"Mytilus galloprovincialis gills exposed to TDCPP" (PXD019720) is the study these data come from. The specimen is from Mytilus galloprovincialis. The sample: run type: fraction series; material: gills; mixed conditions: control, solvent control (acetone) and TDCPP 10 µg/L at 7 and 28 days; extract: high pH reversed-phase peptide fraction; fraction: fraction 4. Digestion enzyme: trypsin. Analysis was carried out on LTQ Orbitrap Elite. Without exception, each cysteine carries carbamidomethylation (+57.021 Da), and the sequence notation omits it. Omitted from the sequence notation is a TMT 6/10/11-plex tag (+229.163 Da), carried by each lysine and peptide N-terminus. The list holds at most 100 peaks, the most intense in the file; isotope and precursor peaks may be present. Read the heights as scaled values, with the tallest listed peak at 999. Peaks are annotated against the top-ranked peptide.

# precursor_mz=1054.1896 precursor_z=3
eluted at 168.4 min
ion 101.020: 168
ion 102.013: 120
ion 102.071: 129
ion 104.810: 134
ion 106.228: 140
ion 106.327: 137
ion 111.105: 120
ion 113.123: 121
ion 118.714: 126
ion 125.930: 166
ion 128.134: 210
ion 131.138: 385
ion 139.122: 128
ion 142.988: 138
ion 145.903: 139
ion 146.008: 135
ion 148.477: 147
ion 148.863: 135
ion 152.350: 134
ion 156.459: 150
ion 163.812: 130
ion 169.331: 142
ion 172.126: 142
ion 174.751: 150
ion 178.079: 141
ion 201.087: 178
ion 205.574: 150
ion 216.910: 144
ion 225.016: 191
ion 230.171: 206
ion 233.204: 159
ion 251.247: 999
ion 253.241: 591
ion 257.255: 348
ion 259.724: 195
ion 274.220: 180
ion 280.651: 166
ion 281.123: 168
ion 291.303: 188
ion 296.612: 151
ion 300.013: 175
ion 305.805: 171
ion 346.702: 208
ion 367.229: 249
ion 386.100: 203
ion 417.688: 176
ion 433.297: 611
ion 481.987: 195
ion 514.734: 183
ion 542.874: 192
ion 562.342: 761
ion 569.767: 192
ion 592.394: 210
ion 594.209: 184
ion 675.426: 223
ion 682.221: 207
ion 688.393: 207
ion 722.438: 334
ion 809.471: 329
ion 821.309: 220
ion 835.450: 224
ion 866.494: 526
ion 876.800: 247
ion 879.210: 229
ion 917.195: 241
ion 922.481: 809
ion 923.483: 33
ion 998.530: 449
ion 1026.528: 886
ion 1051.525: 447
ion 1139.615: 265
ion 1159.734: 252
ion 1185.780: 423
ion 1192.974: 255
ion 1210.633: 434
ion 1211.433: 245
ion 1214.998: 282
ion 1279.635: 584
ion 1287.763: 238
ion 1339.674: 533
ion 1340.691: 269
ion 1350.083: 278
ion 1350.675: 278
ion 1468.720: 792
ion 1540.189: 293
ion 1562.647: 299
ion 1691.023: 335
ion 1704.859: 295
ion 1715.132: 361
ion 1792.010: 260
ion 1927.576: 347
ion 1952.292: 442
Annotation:
  433.30 y2+
  562.34 y3+
  675.43 y4+
  835.45 y5+
  922.48 y6+
  1051.53 y7+
  1279.64 y9+
  1350.68 y10+
  367.23 b1+
  722.44 b4+
  809.47 b5+
  866.49 b6+
  1026.53 b7+
  1139.62 b8+
  1210.63 b9+
  1339.67 b10+
  1468.72 b11+
  998.53 a7+
  230.17 whole tag
  128.13 reporter
  131.14 reporter
  923.48 y6+ iso1
Putative peptide: HLLESGCLAEEVENADIESCIEGK
How sure: 99%
Mods: only the fixed ones
Chemical formula: C127[13C]8H220N32[15N]2O48S2
Calculated mass: 3159.5470 Da
Error: -0.0 ppm
Bonds covered: 17 of 23
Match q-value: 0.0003
Protein match: Uncharacterized protein (MGAL_10B083169, A0A8B6CU91)
Location: 144-167
Species: Mytilus galloprovincialis